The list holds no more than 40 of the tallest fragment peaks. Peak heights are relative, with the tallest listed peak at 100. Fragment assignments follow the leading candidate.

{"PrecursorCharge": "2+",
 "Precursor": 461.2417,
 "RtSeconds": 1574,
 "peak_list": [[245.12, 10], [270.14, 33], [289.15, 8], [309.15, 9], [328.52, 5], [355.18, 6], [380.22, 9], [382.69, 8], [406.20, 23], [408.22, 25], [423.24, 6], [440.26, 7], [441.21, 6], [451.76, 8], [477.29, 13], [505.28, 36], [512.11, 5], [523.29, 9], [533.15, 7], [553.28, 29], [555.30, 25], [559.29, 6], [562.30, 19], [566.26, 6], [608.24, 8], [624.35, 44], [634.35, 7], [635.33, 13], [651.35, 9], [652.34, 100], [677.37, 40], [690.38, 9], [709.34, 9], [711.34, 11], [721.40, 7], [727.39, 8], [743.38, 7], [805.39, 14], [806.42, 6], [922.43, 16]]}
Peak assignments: 270.14 [y3] | 309.15 [int(PPN)] | 505.28 [int(PPPNV)] | 553.28 [b5] | 562.30 [int(PPNVPG)] | 624.35 [a6] | 635.33 [b6-17] | 652.34 [b6] | 677.37 [y7] | 806.42 [b8]
Proposed sequence: FPPPNVPGP
Probability correct: 0.95
Runners-up: n/a
Modified residues: none | Chemical formula: C45H64N10O11 | Share of listed intensity explained: 53% | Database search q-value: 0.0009 | Residues whose order the peaks leave open: F1-P2, P3-N5, P7-G8

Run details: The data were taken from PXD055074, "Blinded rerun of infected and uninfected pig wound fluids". Origin (species): Sus scrofa domesticus. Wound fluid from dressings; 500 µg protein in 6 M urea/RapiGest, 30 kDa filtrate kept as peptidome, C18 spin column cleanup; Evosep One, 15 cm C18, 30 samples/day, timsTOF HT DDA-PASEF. Experimental condition: material: wound fluid from dressing; time: 24 hours post infection (day 1); extract: endogenous peptides (30 kDa filtrate). Digestion was done with trypsin. Spectra were acquired on timsTOF HT.